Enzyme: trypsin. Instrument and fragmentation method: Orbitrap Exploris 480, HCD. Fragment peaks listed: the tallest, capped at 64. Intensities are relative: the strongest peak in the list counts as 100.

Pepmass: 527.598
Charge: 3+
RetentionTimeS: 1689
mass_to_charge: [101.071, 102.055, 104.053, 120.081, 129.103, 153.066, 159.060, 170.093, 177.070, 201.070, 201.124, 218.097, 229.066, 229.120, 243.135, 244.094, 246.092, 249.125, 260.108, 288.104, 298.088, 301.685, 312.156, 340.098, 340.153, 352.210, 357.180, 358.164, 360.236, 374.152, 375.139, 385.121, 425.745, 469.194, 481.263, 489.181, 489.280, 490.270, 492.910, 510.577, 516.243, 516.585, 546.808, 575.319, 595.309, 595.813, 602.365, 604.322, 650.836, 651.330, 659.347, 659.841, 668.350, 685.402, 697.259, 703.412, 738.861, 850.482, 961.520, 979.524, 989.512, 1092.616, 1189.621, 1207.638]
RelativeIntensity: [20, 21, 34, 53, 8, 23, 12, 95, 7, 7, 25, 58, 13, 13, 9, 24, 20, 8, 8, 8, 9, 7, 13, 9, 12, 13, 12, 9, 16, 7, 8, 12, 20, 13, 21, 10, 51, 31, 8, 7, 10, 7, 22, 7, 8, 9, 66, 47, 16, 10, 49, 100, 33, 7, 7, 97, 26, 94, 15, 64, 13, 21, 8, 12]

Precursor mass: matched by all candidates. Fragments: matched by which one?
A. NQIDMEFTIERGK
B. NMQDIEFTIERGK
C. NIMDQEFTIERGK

It's B: NMQDIEFTIERGK.

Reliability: very strong
Interpreted peaks: {"659.841": "y11-NH3++", "703.412": "y6", "850.482": "y7", "602.365": "y5", "979.524": "y8", "218.097": "a2", "120.081": "immonium F", "489.280": "y4", "659.347": "y11-H2O++", "604.322": "y10++", "104.053": "immonium M", "668.350": "y11++", "490.270": "y8++", "201.124": "int. DI-CO", "244.094": "int. QD", "546.808": "y9++", "102.055": "immonium E", "481.263": "y8-H2O++", "1092.616": "y9", "101.071": "immonium Q", "425.745": "y7++", "246.092": "b2", "360.236": "y3", "961.520": "y8-H2O", "229.066": "b2-NH3", "229.120": "int. DI", "352.210": "y6++", "1207.638": "y10", "357.180": "int. QDI", "340.153": "int. DIE-H2O", "489.181": "b4", "243.135": "int. IE", "358.164": "int. DIE", "595.813": "y10-NH3++", "129.103": "y1-H2O", "249.125": "int. FT", "260.108": "int. MQ", "1189.621": "y10-H2O", "374.152": "b3", "301.685": "y5++", "685.402": "y6-H2O"}